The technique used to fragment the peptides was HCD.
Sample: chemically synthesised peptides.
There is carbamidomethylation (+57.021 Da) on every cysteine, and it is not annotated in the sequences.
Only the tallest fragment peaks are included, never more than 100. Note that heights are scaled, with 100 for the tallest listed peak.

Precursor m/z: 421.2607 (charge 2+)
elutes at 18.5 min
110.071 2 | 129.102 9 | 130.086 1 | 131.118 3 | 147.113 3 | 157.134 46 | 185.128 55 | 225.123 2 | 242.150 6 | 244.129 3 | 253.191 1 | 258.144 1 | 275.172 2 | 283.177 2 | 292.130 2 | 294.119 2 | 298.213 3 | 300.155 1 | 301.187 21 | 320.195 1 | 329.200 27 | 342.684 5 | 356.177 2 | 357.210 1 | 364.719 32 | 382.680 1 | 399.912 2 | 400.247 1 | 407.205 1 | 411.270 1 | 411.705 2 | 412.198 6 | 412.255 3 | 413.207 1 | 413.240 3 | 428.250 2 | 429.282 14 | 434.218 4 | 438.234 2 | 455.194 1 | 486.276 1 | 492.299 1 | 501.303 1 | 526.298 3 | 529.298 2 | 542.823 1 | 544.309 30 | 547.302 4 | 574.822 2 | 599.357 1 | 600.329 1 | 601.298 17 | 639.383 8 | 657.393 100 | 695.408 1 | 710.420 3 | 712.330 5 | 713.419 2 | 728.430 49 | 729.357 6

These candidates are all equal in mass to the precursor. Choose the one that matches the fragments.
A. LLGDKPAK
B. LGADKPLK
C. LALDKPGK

C fits best. How many b and y ions match? 4 for A, 5 for B and 12 for C.

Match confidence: confident, 99%
Matched peaks:
y1-H2O 129.10
y1-NH3 130.09
y1 147.11
a2 157.13
b2 185.13
internal DK 244.13
y3-H2O 283.18
b3 298.21
internal ALD 300.16
y3 301.19
y6-H2O^2 320.20
y6^2 329.20
y7^2 364.72
y4-H2O 411.27
parent-H2O^2 412.26
b4 413.24
internal ALDK 428.25
y4 429.28
y5-H2O 526.30
y5 544.31
y6-H2O 639.38
y6 657.39
b7 695.41
y7-H2O 710.42
y7 728.43